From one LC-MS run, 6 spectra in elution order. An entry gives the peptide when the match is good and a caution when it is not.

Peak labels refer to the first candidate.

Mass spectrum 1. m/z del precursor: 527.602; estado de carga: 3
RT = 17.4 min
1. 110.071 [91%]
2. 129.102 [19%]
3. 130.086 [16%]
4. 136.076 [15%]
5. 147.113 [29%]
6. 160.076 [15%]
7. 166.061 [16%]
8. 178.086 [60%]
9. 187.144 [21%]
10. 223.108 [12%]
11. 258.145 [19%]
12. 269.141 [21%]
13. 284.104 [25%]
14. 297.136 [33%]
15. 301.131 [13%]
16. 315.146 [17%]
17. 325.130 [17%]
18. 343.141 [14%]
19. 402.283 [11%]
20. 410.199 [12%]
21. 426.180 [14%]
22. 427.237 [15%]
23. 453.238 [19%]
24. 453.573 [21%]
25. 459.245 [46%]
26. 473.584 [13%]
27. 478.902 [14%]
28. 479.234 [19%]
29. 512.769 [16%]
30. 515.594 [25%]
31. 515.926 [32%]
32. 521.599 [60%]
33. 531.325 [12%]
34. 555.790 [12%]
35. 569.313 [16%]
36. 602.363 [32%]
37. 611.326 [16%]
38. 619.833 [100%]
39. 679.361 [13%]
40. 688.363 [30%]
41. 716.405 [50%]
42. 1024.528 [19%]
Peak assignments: y1 +K (147.113), y3 +VR (402.283), y4 +E (531.325), y5 +A (602.363), y6 +N (716.405), y7(2+) +H (427.237), y9 +NG (1024.528), y9(2+) (512.769), y10(2+) +I (569.313), y11(2+) +T (619.833), y12(2+) +H (688.363), y12(3+) (459.245), b2 +[Acetyl]-YH (343.141), y1-H2O (129.102), y1-NH3 (130.086), y11-NH3(2+) (611.326), y12-H2O(2+) (679.361), b2-H2O (325.130), b3-H2O (426.180), a1 (178.086), a2 (315.146), parent-H2O(3+) (521.599), H immonium (110.071), Y immonium (136.076)
ID: [Acetyl]-YHTINGHNAEVRK
Conf.: 0.99
Mods: acetylation on the N-terminus | Molecular formula: C68H105N23O21 | Theoretical neutral mass: 1579.7855 Da | Taxon: Homo sapiens

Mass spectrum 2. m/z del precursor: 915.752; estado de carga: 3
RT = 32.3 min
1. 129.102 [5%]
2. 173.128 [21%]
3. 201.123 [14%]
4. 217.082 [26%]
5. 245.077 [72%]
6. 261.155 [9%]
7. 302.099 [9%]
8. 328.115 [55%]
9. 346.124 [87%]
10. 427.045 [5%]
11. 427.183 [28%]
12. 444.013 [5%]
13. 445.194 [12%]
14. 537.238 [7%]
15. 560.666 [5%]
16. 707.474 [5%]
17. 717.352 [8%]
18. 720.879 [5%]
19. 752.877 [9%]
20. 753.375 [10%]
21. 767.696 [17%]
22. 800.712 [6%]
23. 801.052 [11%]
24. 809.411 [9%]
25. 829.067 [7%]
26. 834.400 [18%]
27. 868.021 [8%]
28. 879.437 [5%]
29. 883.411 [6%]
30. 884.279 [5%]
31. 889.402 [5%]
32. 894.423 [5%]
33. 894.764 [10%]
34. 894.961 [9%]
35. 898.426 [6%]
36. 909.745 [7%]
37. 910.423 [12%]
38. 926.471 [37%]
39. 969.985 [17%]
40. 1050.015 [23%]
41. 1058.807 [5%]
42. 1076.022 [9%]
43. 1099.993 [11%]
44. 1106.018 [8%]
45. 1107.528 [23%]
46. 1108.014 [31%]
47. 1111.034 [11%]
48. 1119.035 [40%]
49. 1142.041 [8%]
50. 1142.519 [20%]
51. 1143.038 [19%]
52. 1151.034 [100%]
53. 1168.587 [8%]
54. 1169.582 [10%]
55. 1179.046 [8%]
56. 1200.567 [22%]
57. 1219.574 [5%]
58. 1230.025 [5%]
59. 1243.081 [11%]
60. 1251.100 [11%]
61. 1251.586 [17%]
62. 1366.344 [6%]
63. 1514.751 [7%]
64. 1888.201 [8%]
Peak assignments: y2 +NK (261.155), y4 +M[Oxidation]E (537.238), y12(2+) (717.352), y13(2+) +A (752.877), y14(2+) +I (809.411), y16(2+) +PH (926.471), y17(2+) +S (969.985), y18(2+) +C[Carbamidomethyl] (1050.015), y19(2+) +D (1107.528), y20(2+) +S (1151.034), y21(2+) +V (1200.567), y21(3+) (800.712), y22(2+) +T (1251.100), y22(3+) (834.400), b2 +DE (245.077), b3 +T (346.124), b4 +V (445.194), y1-H2O (129.102), y13-CH4SO(2+) (720.879), y20-CH4SO(2+) (1119.035), y20-H2O(2+) (1142.041), y20-NH3(2+) (1142.519), b3-H2O (328.115), b4-H2O (427.183), a2 (217.082), parent-CH4SO(3+) (894.423), parent-H2O(3+) (909.745), internal TV-CO (173.128), internal TV (201.123), y13(2+) M+1 (753.375), y21(3+) M+1 (801.052), parent-CH4SO(3+) M+1 (894.764)
ID: DETVSDC[Carbamidomethyl]SPHIANIGRLVEDM[Oxidation]ENK
Conf.: 0.99
Mods: carbamidomethylation on C7 and oxidation on M21 | Molecular formula: C111H181N33O44S2 | Theoretical neutral mass: 2744.2382 Da | Taxon: Homo sapiens

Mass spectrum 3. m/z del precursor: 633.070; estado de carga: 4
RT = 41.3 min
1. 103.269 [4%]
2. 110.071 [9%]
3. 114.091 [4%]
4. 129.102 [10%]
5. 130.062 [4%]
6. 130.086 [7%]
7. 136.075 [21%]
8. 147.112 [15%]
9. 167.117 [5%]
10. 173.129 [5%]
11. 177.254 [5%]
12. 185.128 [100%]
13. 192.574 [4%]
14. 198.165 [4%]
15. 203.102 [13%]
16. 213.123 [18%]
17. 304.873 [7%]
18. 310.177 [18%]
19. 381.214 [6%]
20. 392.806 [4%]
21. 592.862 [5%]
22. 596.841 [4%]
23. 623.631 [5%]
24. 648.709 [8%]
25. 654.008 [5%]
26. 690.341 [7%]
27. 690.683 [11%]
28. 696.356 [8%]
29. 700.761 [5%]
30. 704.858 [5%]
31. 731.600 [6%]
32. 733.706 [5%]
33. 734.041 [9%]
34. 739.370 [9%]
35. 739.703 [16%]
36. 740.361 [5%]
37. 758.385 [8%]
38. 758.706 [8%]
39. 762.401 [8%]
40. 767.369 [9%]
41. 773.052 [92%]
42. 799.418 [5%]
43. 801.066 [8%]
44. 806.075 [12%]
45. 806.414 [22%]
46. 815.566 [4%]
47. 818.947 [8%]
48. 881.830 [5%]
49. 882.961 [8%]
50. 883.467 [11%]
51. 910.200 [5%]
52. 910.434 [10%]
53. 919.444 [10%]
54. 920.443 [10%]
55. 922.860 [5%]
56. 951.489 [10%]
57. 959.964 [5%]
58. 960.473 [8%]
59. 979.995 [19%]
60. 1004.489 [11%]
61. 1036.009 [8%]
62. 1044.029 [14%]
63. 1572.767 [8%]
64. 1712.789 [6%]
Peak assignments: y1 +K (147.112), y2 +Y (310.177), y3 +A (381.214), y10(2+) (596.841), y15(2+) (882.961), y16(2+) +H (951.489), y17(2+) +G (979.995), y18(2+) +Q (1044.029), y18(3+) (696.356), y19(3+) +E (739.370), y20(3+) +T (773.052), y21(3+) +V (806.075), b2 +[Acetyl]-AV (213.123), y1-H2O (129.102), y1-NH3 (130.086), a2 (185.128), H immonium (110.071), Y immonium (136.075), y19(3+) M+1 (739.703), y21(3+) M+1 (806.414), y15(2+) M+1 (883.467)
ID: [Acetyl]-AVTEQGHELSNEERNLLSVAYK
Conf.: 0.99
Mods: acetylation on the N-terminus | Molecular formula: C108H173N31O39 | Theoretical neutral mass: 2528.2507 Da | Taxon: Homo sapiens

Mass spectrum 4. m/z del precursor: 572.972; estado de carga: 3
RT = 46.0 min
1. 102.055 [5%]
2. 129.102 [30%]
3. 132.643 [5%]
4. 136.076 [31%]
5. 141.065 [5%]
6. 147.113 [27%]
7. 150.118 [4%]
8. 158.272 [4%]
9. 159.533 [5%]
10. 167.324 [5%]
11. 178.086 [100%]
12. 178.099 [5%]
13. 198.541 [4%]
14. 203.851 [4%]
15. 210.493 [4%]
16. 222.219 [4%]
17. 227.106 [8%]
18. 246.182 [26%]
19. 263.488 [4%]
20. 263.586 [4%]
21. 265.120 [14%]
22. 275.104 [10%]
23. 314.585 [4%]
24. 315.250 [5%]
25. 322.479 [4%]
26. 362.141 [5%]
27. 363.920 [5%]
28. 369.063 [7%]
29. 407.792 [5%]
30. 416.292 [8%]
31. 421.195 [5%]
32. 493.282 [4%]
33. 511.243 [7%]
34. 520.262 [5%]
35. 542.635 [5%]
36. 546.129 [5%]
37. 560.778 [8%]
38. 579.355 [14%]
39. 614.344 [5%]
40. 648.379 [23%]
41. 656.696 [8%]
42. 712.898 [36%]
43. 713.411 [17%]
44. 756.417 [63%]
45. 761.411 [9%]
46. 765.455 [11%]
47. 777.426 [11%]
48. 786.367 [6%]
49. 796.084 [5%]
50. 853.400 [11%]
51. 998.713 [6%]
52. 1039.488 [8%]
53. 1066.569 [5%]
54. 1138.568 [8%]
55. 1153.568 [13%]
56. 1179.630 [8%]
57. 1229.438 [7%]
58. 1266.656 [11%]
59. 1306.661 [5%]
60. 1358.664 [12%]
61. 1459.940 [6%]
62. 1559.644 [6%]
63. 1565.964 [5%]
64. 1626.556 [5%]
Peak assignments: y1 +K (147.113), y2 +V (246.182), y4 +GI (416.292), y5 +Y (579.355), y7 +SV (765.455), y12(2+) (648.379), y13(2+) +E (712.898), y14(2+) +S (756.417), b7 (853.400), b9 +VS (1039.488), b10 +V (1138.568), b12 +YG (1358.664), y1-H2O (129.102), b2-H2O (275.104), b9-H2O(2+) (511.243), b10-H2O(2+) (560.778), a1 (178.086), a2 (265.120), E immonium (102.055), Y immonium (136.076)
ID: [Acetyl]-YSEFRAGVSVYGIVK
Conf.: 0.99
Mods: acetylation on the N-terminus | Molecular formula: C80H121N19O23 | Theoretical neutral mass: 1715.8883 Da | Taxon: Homo sapiens

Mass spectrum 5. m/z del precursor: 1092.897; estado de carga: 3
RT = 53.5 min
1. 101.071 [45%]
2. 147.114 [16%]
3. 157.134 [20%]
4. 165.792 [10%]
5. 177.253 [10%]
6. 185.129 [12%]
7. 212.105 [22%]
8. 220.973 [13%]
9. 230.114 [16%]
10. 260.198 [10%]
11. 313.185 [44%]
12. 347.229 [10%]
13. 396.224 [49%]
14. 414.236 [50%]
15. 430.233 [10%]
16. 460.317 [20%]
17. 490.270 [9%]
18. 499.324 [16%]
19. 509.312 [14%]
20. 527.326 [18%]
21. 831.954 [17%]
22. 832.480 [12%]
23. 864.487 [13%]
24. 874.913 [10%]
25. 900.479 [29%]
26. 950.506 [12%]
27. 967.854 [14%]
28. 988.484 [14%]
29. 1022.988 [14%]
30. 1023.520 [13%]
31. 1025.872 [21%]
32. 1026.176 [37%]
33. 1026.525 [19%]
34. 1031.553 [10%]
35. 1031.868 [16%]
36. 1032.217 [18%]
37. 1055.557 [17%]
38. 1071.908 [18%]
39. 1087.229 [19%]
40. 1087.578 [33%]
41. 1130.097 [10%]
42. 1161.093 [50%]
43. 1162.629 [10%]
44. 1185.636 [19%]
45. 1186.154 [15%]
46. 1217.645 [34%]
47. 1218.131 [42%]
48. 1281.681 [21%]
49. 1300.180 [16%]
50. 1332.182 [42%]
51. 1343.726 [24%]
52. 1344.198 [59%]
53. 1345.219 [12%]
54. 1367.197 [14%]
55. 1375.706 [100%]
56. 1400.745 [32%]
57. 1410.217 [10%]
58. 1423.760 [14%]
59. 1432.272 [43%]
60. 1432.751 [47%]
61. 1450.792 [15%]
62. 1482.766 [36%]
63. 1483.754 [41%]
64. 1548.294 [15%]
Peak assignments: y1 +K (147.114), y2 +L (260.198), y3 +S (347.229), y4 +L (460.317), y8 (864.487), y9(2+) +D (490.270), y15(2+) (831.954), y16(2+) +H (900.479), y18(2+) +M[Oxidation]V (1023.520), y19(2+) +Q (1087.578), y20(2+) +F (1161.093), y21(2+) +L (1217.645), y22(2+) +Q (1281.681), y23(2+) +T (1332.182), y24(2+) +S (1375.706), y25(2+) +L (1432.272), y26(2+) +T (1482.766), b2 +LA (185.129), b3 +Q (313.185), b4 +T (414.236), b5 +L (527.326), y21-CH4SO(2+) (1185.636), y24-NH3(2+) (1367.197), y25-NH3(2+) (1423.760), b4-H2O (396.224), b5-H2O (509.312), b18-H2O(2+) (1055.557), a2 (157.134), a5 (499.324), parent-NH3(3+) (1087.229), internal QT-H2O (212.105), internal QT (230.114), internal QTLS (430.233), Q immonium (101.071)
ID: LAQTLSTQLFQM[Oxidation]VHTQRQLGDAFADLSLK
Conf.: 0.90
Mods: oxidation on M12 | Molecular formula: C144H234N40O45S | Theoretical neutral mass: 3275.6972 Da | Taxon: Homo sapiens

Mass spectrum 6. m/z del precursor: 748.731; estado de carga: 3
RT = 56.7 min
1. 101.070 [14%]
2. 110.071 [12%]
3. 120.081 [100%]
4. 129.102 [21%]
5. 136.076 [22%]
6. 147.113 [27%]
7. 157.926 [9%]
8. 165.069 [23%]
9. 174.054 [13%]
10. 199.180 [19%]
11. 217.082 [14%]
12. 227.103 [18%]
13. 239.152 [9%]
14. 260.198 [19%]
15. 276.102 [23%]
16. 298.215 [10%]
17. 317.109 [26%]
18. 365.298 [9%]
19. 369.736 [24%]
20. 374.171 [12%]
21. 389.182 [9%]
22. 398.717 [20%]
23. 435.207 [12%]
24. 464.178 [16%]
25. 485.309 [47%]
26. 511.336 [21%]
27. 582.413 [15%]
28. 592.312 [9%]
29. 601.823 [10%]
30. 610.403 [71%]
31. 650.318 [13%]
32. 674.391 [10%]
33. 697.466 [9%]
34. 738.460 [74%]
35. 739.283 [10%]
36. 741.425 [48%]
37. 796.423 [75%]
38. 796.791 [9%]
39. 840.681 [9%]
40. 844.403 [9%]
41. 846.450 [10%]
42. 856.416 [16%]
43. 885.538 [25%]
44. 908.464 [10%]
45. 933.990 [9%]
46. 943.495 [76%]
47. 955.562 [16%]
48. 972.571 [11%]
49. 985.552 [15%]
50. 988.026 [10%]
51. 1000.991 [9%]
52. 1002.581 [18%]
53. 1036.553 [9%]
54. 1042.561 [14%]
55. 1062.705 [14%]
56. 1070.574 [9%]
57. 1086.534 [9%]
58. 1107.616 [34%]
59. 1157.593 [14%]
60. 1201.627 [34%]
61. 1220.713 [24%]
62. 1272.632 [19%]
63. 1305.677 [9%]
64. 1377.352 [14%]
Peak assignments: y1 +K (147.113), y2 +L (260.198), y6 (796.423), y6(2+) (398.717), y7 +F (943.495), y8 +V (1042.561), y9 +D (1157.593), b5 (511.336), b6 +V (610.403), b7 +Q (738.460), b7(2+) (369.736), b8 +F (885.538), b9 +S (972.571), b11 +ND (1201.627), y1-H2O (129.102), b2-NH3 (239.152), b2-NH3(2+) (120.081), b11-H2O(2+) (592.312), a6 (582.413), internal PE (227.103), internal SND (317.109), internal FPE (374.171), internal FSND (464.178), internal PEFYL (650.318), Q immonium (101.070), Y immonium (136.076)
ID: VRVGVVQFSNDVFPEFYLK as its M+1 isotope
Conf.: 0.75
Other candidates: VRVGVVQFSN[Deamidated]DVFPEFYLK - 0.15
Deamidation and a 13C precursor both add about 1 Da.
Taxon: Homo sapiens

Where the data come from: The sample derives from Homo sapiens. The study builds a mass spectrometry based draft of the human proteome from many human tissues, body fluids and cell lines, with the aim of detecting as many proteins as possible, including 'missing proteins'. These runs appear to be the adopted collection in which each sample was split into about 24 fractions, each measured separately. Cleaved with trypsin. These are HCD spectra.